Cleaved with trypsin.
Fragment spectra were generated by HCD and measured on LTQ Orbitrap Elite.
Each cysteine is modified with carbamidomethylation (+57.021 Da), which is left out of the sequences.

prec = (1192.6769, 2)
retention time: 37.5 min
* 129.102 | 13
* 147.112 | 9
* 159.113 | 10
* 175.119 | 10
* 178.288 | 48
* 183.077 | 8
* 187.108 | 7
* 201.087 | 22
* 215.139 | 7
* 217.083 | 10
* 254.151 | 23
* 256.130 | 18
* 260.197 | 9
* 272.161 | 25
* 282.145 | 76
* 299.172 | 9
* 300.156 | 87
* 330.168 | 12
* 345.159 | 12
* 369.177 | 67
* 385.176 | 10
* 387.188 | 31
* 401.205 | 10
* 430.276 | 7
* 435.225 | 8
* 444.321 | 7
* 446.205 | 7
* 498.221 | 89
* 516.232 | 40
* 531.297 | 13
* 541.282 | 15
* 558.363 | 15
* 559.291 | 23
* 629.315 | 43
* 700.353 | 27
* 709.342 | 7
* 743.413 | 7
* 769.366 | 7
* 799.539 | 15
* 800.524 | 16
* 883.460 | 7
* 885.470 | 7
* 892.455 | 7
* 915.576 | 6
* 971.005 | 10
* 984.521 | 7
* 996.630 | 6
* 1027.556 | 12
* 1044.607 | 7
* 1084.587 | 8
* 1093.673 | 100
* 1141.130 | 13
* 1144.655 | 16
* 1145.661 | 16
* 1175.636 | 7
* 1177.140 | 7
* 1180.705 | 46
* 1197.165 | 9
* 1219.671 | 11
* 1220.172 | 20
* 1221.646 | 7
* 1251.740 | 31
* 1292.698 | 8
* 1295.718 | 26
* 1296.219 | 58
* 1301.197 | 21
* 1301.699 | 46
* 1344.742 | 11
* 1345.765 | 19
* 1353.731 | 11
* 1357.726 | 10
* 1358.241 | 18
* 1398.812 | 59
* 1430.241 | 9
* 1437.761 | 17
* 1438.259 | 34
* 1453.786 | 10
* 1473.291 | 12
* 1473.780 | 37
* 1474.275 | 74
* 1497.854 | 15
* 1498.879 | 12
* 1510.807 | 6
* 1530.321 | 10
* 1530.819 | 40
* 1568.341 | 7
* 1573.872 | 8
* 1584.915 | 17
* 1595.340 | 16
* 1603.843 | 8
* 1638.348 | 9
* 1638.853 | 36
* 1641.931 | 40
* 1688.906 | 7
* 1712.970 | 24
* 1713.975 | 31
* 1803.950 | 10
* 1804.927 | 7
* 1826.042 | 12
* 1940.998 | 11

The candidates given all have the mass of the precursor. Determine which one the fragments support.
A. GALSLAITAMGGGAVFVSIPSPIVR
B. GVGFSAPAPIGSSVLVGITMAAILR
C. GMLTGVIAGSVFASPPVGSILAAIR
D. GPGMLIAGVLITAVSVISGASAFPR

The peptide is GMLTGVIAGSVFASPPVGSILAAIR (C).

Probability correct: 98%
Assigned peaks: 1093.67: y11 | 282.15: int SPP | 1398.81: y14 | 1180.71: y12 | 1641.93: y17 | 1713.98: y18 13C | 1251.74: y13 | 272.16: int LTG | 1712.97: y18 | 559.29: b6 | 254.15: int PVG | 256.13: int ASP | 1584.92: y16 | 541.28: b6-H2O | 531.30: a6 | 1826.04: y19 | 175.12: y1 | 430.28: y4 | 743.41: b8